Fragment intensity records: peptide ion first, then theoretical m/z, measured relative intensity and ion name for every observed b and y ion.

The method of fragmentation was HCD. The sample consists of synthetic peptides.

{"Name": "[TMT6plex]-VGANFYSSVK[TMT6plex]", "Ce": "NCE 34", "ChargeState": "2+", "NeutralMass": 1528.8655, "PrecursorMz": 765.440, "peakList": [[329.239,789,"b1"],[376.276,999,"y1"],[386.260,350,"b2"],[457.297,380,"b3"],[475.344,230,"y2"],[562.376,310,"y3"],[571.340,460,"b4"],[649.408,490,"y4"],[718.409,340,"b5"],[812.472,300,"y5"],[881.472,210,"b6"],[959.540,140,"y6"],[968.504,120,"b7"],[1055.536,130,"b8"],[1073.583,140,"y7"],[1144.620,50,"y8"],[1154.604,100,"b9"],[1201.641,260,"y9"]]}

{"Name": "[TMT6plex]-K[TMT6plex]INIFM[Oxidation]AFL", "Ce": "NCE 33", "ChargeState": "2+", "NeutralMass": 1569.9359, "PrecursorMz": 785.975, "peakList": [[279.170,100,"y2"],[350.207,10,"y3"],[464.323,210,"b4^2+"],[497.243,20,"y4"],[537.857,500,"b5^2+"],[587.428,50,"b1"],[611.375,869,"b6^2+"],[646.894,999,"b7^2+"],[700.512,30,"b2"],[720.428,430,"b8^2+"],[814.555,60,"b3"],[927.639,80,"b4"],[1074.708,80,"b5"],[1221.743,30,"b6"],[1292.780,20,"b7"]]}

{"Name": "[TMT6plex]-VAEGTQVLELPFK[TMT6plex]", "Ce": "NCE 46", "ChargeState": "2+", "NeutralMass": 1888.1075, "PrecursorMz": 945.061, "peakList": [[329.239,999,"b1"],[376.276,619,"y1"],[400.276,559,"b2"],[523.344,160,"y2"],[529.318,430,"b3"],[586.340,260,"b4"],[620.397,500,"y3"],[687.387,270,"b5"],[733.481,70,"y4"],[815.446,509,"b6"],[862.524,10,"y5"],[914.514,210,"b7"],[975.608,10,"y6"],[1027.599,80,"b8"],[1156.641,50,"b9"]]}

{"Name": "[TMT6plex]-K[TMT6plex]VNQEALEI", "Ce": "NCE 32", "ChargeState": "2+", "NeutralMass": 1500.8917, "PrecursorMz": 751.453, "peakList": [[261.145,20,"y2"],[464.803,80,"b4^2+"],[529.324,509,"b5^2+"],[564.843,999,"b6^2+"],[587.428,40,"b1"],[621.385,749,"b7^2+"],[685.906,869,"b8^2+"],[800.539,20,"b3"],[928.598,20,"b4"],[1057.641,40,"b5"],[1128.678,50,"b6"],[1241.762,30,"b7"]]}

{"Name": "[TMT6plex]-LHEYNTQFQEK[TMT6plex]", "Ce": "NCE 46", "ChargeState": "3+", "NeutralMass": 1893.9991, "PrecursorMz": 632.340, "peakList": [[240.660,380,"b2^2+"],[305.182,529,"b3^2+"],[317.192,10,"y3^2+"],[343.254,849,"b1"],[376.276,669,"y1"],[386.713,140,"b4^2+"],[443.735,150,"b5^2+"],[480.313,999,"b2"],[494.258,50,"b6^2+"],[505.318,460,"y2"],[609.356,809,"b3"],[633.377,230,"y3"],[772.419,150,"b4"],[780.445,160,"y4"],[886.462,130,"b5"],[908.504,10,"y5"],[987.510,20,"b6"]]}

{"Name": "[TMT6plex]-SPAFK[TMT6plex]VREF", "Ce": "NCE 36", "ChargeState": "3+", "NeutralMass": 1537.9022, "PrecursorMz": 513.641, "peakList": [[166.086,170,"y1"],[317.202,340,"b1"],[451.230,50,"y3"],[454.282,50,"y5^2+"],[485.292,310,"b3"],[495.313,999,"b5^2+"],[527.816,70,"y6^2+"],[544.847,290,"b6^2+"],[550.298,60,"y4"],[563.335,40,"y7^2+"],[611.861,949,"y8^2+"],[632.361,100,"b4"],[907.556,40,"y5"],[1054.625,40,"y6"],[1222.715,60,"y8"]]}

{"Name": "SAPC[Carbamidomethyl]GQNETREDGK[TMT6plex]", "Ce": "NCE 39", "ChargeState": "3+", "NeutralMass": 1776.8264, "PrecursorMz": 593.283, "peakList": [[159.076,80,"b2"],[376.276,10,"y1"],[417.238,20,"y5^2+"],[433.297,240,"y2"],[467.761,230,"y6^2+"],[532.283,60,"y7^2+"],[548.324,50,"y3"],[589.304,160,"y8^2+"],[653.333,90,"y9^2+"],[677.367,50,"y4"],[681.844,919,"y10^2+"],[761.859,999,"y11^2+"],[810.386,390,"y12^2+"]]}

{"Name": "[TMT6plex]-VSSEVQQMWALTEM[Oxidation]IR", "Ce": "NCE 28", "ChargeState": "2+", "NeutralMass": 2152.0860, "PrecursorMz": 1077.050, "peakList": [[175.119,337,"y1"],[329.239,999,"b1"],[416.271,258,"b2"],[435.238,225,"y3"],[503.303,236,"b3"],[564.281,101,"y4"],[632.345,618,"b4"],[665.329,314,"y5"],[731.414,685,"b5"],[778.413,314,"y6"],[849.450,348,"y7"],[859.472,370,"b6"],[987.531,415,"b7"],[1035.529,370,"y8"],[1118.571,449,"b8"],[1166.570,180,"y9"],[1294.628,123,"y10"],[1304.651,135,"b9"],[1375.688,213,"b10"],[1422.687,135,"y11"],[1488.772,101,"b11"],[1824.862,79,"y15"]]}

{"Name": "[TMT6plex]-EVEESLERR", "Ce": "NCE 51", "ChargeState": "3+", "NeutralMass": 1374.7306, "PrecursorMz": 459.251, "peakList": [[166.114,110,"y2^2+"],[175.119,679,"y1"],[330.693,30,"y5^2+"],[331.220,440,"y2"],[359.213,999,"b1"],[458.281,330,"b2"],[460.263,10,"y3"],[587.324,200,"b3"],[716.366,60,"b4"],[803.398,10,"b5"]]}

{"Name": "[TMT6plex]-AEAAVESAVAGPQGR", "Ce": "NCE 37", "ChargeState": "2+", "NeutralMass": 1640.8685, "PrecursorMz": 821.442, "peakList": [[175.119,300,"y1"],[232.140,110,"y2"],[301.207,579,"b1"],[360.199,20,"y3"],[430.250,999,"b2"],[457.252,190,"y4"],[501.287,689,"b3"],[514.273,340,"y5"],[572.324,989,"b4"],[585.310,300,"y6"],[671.393,599,"b5"],[684.379,160,"y7"],[755.416,190,"y8"],[800.435,549,"b6"],[842.448,629,"y9"],[887.467,380,"b7"],[958.504,490,"b8"],[971.490,460,"y10"],[1057.573,380,"b9"],[1070.559,360,"y11"],[1128.610,220,"b10"],[1141.596,400,"y12"],[1185.631,140,"b11"],[1212.633,539,"y13"],[1341.676,380,"y14"]]}